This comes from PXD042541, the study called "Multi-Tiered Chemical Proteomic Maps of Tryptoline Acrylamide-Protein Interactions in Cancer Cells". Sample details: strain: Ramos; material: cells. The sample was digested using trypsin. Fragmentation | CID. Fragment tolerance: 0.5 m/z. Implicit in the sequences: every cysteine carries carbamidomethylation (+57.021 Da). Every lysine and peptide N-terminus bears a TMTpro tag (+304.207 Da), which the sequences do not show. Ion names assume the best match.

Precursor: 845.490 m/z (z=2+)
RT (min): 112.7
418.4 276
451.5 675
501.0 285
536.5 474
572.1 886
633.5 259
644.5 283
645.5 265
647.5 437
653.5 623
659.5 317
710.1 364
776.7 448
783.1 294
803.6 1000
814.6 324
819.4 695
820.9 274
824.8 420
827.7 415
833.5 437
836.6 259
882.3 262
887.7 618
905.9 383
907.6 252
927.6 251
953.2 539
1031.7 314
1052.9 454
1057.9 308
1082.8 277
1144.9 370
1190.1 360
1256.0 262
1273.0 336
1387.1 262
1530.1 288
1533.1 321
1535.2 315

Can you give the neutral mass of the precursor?
1688.965 Da, i.e. (m/z − 1.00728) × 2.

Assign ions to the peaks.
y5+ = 633.5, y7+ +AV = 803.6, y9+ +LD = 1031.7, y11+ +QI = 1273.0, b1+ +L = 418.4, b3+ +QI = 659.5, b5+ +LD = 887.7, b7+ +AV = 1057.9, b10+ +SLE = 1387.1, y11-NH3+ = 1256.0, y10+ or b8+ = 1144.9, p-H2O++ = 836.6

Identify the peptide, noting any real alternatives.
LQILDAVSLEER
Confidence in the match: firm, 99%
Close rivals: none found